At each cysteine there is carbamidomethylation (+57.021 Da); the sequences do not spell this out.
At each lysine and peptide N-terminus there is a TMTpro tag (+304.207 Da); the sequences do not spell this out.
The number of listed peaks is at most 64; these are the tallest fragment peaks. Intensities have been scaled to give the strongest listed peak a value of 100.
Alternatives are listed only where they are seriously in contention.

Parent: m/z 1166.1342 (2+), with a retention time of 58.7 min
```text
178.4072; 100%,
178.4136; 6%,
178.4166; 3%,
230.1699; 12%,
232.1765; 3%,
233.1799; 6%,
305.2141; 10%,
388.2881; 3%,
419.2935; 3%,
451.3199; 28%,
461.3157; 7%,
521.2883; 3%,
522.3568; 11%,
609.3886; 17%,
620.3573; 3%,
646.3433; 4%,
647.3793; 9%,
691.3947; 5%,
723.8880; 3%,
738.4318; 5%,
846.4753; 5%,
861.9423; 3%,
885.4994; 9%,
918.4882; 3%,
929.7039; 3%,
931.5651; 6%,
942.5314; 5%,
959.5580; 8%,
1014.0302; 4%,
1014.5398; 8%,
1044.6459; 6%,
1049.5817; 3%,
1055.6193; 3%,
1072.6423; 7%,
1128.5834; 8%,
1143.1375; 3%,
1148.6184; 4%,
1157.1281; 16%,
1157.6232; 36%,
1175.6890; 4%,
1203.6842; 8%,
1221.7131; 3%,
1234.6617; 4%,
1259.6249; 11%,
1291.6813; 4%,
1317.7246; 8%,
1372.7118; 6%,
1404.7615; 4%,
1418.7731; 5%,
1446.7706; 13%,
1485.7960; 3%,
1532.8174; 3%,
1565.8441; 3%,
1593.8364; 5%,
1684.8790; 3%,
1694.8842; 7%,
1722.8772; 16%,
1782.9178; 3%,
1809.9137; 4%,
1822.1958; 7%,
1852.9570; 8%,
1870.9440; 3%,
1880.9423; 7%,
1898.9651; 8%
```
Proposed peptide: RGEAQLLMNEFESAK (very strong)
Calculated mass: 2330.2550 Da | Precursor mass error: -0.5 ppm | Protein: Peptidyl-prolyl cis-trans isomerase FKBP5 (FKBP5, Q13451) | Species: Homo sapiens | Order not shown by the fragments: G2-E3, A4-Q5
Assignments:
```text
178.4072; 100% n/a,
178.4136; 6% n/a,
178.4166; 3% n/a,
230.1699; 12% n/a,
232.1765; 3% n/a,
233.1799; 6% n/a,
305.2141; 10% whole tag,
388.2881; 3% n/a,
419.2935; 3% n/a,
451.3199; 28% y1,
461.3157; 7% b1,
521.2883; 3% n/a,
522.3568; 11% y2,
609.3886; 17% y3,
620.3573; 3% n/a,
646.3433; 4% n/a,
647.3793; 9% b3,
691.3947; 5% n/a,
723.8880; 3% b10++,
738.4318; 5% y4,
846.4753; 5% b5,
861.9423; 3% b12++,
885.4994; 9% y5,
918.4882; 3% n/a,
929.7039; 3% n/a,
931.5651; 6% a6,
942.5314; 5% b6-NH3,
959.5580; 8% b6,
1014.0302; 4% n/a,
1014.5398; 8% y6,
1044.6459; 6% a7,
1049.5817; 3% n/a,
1055.6193; 3% b7-NH3,
1072.6423; 7% b7,
1128.5834; 8% y7,
1143.1375; 3% n/a,
1148.6184; 4% n/a,
1157.1281; 16% prec-H2O++,
1157.6232; 36% prec-NH3++,
1175.6890; 4% a8,
1203.6842; 8% b8,
1221.7131; 3% n/a,
1234.6617; 4% n/a,
1259.6249; 11% y8,
1291.6813; 4% n/a,
1317.7246; 8% b9,
1372.7118; 6% y9,
1404.7615; 4% n/a,
1418.7731; 5% a10,
1446.7706; 13% b10,
1485.7960; 3% y10,
1532.8174; 3% n/a,
1565.8441; 3% a11,
1593.8364; 5% b11,
1684.8790; 3% y12,
1694.8842; 7% a12,
1722.8772; 16% b12,
1782.9178; 3% n/a,
1809.9137; 4% b13,
1822.1958; 7% n/a,
1852.9570; 8% y14-H2O,
1870.9440; 3% y14,
1880.9423; 7% b14,
1898.9651; 8% n/a
```

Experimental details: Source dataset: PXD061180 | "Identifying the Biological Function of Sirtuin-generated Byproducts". Species: Homo sapiens. Conditions of this sample: strain: HCT116; material: cell lysate; extract: soluble fraction after 48-58 °C heat gradient; multiplexed treatments: water control, O-acetyl-ADP-ribose, ADP-ribose, nicotinamide, NAD, AMP (1 mM each). Protease used: trypsin. Instrument: Orbitrap Fusion Lumos, HCD.